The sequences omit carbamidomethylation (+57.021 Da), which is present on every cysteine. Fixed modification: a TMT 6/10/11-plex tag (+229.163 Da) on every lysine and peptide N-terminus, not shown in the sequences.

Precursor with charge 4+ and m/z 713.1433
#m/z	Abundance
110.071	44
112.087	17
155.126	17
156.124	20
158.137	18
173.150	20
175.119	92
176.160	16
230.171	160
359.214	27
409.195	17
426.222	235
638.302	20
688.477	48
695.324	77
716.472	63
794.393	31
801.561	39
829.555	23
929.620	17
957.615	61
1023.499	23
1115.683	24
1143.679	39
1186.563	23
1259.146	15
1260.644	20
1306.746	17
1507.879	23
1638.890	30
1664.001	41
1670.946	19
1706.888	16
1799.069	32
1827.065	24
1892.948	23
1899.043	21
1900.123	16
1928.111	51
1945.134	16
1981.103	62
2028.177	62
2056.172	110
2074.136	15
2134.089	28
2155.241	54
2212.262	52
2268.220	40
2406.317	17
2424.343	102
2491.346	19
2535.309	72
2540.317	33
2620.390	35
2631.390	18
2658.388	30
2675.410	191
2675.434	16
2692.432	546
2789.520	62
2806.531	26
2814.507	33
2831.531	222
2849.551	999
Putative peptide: EKIQGEYKYTQVGPDHNR (0.99)
PTMs: only the fixed ones; Chemical formula: C118[13C]12H204N31[15N]3O37; Share of listed intensity explained: 63%; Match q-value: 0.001; Protein: ATP-dependent RNA helicase A (DHX9, Q08211); Residues: 192-209; Neutral mass: 2848.544 Da
Assignments: parent 2849.551, y3 426.222, whole tag 230.171, b11 2056.172, b15 2424.343, y1 175.119, y6 695.324, b2 716.472, a11 2028.177, b4 957.615, b12 2155.241, b13 2212.262, b10 1928.111, a2 688.477, imm H 110.071, b8 1664.001, a3 801.561, b6 1143.679, a9 1799.069, y7 794.393, y16 2134.089, b1 359.214, b9 1827.065, a6 1115.683, y14 1892.948, y9 1023.499, y10 1186.563, b3 829.555, y5 638.302, y17 2491.346, a4 929.620, b7 1306.746, imm R-17 112.087, y3-17 409.195, b15-18 2406.317, b17 2675.434, y12 1706.888, a10 1900.123

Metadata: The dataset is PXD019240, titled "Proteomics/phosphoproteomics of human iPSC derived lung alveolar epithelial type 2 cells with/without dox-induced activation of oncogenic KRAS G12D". Origin (species): Homo sapiens. Experimental condition: strain: iPSC line with NKX2-1 GFP and SFTPC tdTomato reporters; material: iPSC-derived alveolar epithelial type 2 cells; genotype: doxycycline-inducible KRAS G12D in AAVS1; extract: whole proteome; tmt mix: doxycycline vs vehicle. Protein cleavage by trypsin. Mass spectrometer: Q Exactive HF-X. Processing: isotope clusters collapsed and converted to charge 1; other peaks left as measured.